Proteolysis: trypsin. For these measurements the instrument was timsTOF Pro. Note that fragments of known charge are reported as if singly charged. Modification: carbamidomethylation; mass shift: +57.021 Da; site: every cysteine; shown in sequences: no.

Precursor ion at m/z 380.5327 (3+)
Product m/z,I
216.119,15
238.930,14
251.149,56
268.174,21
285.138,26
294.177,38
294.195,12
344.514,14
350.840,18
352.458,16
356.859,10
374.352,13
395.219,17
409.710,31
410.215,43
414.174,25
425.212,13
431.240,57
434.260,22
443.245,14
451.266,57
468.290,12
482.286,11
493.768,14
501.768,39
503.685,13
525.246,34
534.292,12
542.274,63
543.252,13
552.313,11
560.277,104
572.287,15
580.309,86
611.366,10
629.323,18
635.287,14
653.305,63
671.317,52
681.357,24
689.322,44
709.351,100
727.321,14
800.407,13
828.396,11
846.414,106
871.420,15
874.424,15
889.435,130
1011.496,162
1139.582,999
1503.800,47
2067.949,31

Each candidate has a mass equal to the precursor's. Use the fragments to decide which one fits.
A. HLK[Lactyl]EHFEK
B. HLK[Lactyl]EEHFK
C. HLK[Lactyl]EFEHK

Answer: B

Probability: 90%
Peak labels:
  216.119 y3²⁺
  251.149 b2
  294.177 y2
  414.174 int EHF
  431.240 y3
  451.266 b3
  501.768 y7²⁺
  542.274 y4-H2O
  543.252 y4-NH3
  552.313 a4
  560.277 y4
  572.287 int LK[Lactyl]EE
  580.309 b4
  671.317 y5-H2O
  681.357 a5
  689.322 y5
  709.351 b5
  828.396 b6-H2O
  846.414 b6
  871.420 y6-H2O
  889.435 y6
  1139.582 parent